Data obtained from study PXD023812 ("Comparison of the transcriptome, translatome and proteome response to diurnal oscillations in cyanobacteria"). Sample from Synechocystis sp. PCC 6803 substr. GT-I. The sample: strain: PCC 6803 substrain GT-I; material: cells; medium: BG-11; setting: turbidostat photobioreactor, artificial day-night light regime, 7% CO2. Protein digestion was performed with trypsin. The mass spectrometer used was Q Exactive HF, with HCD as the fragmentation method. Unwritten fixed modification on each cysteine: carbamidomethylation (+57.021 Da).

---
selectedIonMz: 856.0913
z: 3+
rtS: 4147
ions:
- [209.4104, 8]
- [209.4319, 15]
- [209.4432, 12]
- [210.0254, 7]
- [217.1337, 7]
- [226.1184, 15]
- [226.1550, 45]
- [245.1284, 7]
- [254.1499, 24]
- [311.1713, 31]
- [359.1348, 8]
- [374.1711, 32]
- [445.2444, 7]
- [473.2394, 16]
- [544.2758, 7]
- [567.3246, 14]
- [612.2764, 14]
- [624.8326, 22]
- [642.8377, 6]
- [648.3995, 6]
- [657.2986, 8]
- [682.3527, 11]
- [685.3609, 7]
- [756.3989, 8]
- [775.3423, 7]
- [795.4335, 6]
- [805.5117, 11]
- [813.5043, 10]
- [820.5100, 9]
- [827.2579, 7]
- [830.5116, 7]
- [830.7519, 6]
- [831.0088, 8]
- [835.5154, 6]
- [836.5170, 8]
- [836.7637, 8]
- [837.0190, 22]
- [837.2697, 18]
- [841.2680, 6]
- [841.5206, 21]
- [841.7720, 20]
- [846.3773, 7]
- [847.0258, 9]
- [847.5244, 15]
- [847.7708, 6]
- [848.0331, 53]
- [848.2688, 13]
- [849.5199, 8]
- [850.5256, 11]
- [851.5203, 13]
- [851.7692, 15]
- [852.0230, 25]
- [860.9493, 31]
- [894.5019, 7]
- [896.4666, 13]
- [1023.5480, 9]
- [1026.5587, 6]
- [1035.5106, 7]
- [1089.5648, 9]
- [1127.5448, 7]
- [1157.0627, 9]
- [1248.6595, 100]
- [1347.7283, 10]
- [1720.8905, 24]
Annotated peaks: 217.1337 = internal-PF-CO, 226.1184 = internal-PQ, 226.1550 = a2, 245.1284 = internal-PF, 254.1499 = b2, 311.1713 = b3, 359.1348 = internal-GWD, 374.1711 = internal-PFE, 473.2394 = internal-PFEV, 567.3246 = y4, 612.2764 = b5, 624.8326 = y10^2+, 682.3527 = y5, 775.3423 = b6, 795.4335 = y6, 846.3773 = b7, 860.9493 = y14^2+, 894.5019 = y7, 896.4666 = y15^2+, 1023.5480 = y8, 1035.5106 = y17^2+, 1157.0627 = y19^2+, 1248.6595 = y10, 1347.7283 = y11, 1720.8905 = y14
Candidate: [Delta:H(2)C(2)]-NLGWDYAPFEVPQEVLDYTRK - good
PTMs: an acetaldehyde adduct on the N-terminus | Calculated mass: 2565.2540 Da | Precursor mass error: -0.7 ppm | Intensity explained: 52% | Source protein: Transketolase (tktA, P73282) | Taxon: Synechocystis sp. | Observed mass: 2565.252 Da | Residues the ladder does not order: N1-L2, P8-E10, P12-Q13, Y18-K21